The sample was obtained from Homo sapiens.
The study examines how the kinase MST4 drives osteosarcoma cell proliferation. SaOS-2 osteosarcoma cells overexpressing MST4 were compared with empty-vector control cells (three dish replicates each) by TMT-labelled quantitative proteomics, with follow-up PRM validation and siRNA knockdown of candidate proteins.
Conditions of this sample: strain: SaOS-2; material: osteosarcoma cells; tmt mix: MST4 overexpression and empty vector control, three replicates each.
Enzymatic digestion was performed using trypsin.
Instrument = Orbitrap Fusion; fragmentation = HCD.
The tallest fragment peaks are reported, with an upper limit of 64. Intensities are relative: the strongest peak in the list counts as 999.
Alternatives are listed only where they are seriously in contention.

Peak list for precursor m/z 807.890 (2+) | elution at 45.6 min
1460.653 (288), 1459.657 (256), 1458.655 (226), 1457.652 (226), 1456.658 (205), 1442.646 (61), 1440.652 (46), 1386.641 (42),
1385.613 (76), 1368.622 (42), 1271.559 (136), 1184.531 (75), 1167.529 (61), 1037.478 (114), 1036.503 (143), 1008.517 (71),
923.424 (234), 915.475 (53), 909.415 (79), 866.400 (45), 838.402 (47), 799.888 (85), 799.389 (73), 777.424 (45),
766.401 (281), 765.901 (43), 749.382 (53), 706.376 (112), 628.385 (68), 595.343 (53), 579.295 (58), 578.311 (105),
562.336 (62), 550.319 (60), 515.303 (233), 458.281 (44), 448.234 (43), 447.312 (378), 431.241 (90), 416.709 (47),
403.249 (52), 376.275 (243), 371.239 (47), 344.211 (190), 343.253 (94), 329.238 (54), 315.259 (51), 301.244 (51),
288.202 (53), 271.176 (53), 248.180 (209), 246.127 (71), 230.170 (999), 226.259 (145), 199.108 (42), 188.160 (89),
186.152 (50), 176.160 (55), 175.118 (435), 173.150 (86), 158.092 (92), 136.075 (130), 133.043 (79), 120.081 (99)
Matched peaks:
175.118 y1 +R
288.202 y2 +L
448.234 y3 +C[Carbamidomethyl]
749.382 y6 +GIM
909.415 y7 +C[Carbamidomethyl]
1037.478 y8 +Q
1184.531 y9 +F
1271.559 y10 +S
344.211 b1 +[TMT6plex]-N
431.241 b2 +S
578.311 b3 +F
706.376 b4 +Q
866.400 b5 +C[Carbamidomethyl]
923.424 b6 +G
1036.503 b7 +I
1167.529 b8 +M
1440.652 b10 +C[Carbamidomethyl]L
158.092 y1-NH3
271.176 y2-NH3
403.249 a2
550.319 a3
838.402 a5
799.389 p-NH3++
120.081 imm. F
133.043 imm. C(cam)
230.170 tag ion
799.888 p-NH3++ isotope
Possible identities:
  [TMT6plex]-NSFQC[Carbamidomethyl]GIMC[Carbamidomethyl]LR (confidence 0.99)
Chemical formula: C64[13C]4H112N19[15N]O19S3; Explained intensity: 46%; Backbone bonds with an ion: 10 of 10; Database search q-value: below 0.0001; Taxon: Homo sapiens; Stretches of unproven order: none